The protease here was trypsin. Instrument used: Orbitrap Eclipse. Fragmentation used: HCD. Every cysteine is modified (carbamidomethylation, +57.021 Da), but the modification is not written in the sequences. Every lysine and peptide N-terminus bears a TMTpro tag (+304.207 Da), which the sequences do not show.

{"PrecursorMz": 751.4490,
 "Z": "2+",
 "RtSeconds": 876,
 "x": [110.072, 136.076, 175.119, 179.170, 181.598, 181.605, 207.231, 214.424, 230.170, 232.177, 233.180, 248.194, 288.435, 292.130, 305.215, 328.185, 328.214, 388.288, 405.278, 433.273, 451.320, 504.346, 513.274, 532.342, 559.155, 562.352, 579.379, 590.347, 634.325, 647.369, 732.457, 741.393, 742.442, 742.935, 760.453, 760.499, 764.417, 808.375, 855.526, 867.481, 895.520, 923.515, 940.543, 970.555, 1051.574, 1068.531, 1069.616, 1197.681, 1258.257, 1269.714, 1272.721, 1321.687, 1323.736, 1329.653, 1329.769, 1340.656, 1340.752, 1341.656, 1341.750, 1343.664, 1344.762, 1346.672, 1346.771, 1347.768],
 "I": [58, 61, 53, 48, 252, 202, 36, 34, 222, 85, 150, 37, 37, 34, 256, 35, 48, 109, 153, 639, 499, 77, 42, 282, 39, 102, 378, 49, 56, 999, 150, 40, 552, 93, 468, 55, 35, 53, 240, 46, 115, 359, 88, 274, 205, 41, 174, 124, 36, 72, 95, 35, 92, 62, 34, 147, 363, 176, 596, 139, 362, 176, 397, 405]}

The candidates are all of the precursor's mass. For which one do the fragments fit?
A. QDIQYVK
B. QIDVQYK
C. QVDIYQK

It is C, QVDIYQK. The counts of b and y ions that match are 4 for A, 6 for B and 12 for C.

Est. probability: 99%
What each peak is:
136.076 → immonium Y
292.130 → internal YQ
305.215 → intact tag
328.185 → internal VDI
405.278 → a1
433.273 → b1
451.320 → y1
504.346 → a2
532.342 → b2
562.352 → y2-NH3
579.379 → y2
647.369 → b3
732.457 → a4
742.442 → y3
742.935 → prec-NH3(2+)
760.453 → b4
855.526 → y4
895.520 → a5
923.515 → b5
970.555 → y5
1051.574 → b6
1069.616 → y6